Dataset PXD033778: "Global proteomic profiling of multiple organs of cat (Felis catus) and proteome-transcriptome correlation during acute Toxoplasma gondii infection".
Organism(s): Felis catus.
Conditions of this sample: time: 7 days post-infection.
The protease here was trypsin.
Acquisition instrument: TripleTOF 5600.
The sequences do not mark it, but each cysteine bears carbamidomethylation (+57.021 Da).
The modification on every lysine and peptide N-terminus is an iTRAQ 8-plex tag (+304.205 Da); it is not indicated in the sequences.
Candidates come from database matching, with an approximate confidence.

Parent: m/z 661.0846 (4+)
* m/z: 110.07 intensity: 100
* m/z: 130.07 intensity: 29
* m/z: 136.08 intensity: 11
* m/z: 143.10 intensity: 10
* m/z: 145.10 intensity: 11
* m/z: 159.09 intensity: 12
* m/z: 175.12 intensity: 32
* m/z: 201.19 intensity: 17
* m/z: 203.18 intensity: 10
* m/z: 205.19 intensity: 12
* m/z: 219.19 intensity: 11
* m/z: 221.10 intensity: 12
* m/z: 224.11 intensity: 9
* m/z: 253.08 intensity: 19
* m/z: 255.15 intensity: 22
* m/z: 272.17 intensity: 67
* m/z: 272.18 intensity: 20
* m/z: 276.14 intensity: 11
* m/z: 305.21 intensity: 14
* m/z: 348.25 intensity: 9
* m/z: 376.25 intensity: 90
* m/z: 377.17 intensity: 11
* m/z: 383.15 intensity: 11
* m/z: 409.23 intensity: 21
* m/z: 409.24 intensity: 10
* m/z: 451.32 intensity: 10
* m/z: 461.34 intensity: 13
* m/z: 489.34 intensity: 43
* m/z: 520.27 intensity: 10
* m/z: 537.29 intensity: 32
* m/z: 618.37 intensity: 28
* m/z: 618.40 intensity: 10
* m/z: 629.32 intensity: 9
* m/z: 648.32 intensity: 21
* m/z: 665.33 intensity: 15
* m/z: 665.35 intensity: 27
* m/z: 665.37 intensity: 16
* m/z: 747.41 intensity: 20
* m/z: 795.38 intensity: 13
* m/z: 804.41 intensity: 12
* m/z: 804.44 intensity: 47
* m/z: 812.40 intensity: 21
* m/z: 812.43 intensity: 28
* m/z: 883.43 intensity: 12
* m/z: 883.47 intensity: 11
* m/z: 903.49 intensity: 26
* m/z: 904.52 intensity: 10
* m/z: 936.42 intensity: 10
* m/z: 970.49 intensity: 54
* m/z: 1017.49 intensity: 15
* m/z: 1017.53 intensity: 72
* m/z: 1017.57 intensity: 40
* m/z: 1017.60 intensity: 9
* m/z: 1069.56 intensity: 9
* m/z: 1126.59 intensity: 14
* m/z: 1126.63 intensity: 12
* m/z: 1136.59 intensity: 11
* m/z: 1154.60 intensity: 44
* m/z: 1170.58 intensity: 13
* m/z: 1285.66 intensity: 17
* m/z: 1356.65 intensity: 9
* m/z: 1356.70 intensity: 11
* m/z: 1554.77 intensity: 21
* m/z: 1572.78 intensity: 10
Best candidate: AIEEGVNHMWTVSAFQQHPR
P(correct): 0.99
Molecular formula: C110[13C]7H177N34[15N]O33S | Theoretical neutral mass: 2640.3174 Da | Mass error: -3.1 ppm | Matched intensity: 64% | Backbone bonds with an ion: 18 of 19 | Order taken from the database: V6-N7
Peaks accounted for: 110.07 is immonium H, 159.09 is immonium W, 175.12 is y1, 255.15 is y2-17, 272.17 is y2, 276.14 is FQ internal, 348.25 is a1, 376.25 is b1, 409.23 is y3, 461.34 is a2, 489.34 is b2, 520.27 is y4-17, 537.29 is y4, 618.37 is b3, 648.32 is y5-17, 665.35 is y5, 747.41 is b4, 795.38 is y6-17, 804.44 is b5, 812.40 is y6, 883.47 is y7, 970.49 is y8, 1017.57 is b7, 1069.56 is y9, 1136.59 is b8-18, 1154.60 is b8, 1170.58 is y10, 1285.66 is b9, 1356.70 is y11, 1554.77 is b11-18, 1572.78 is b11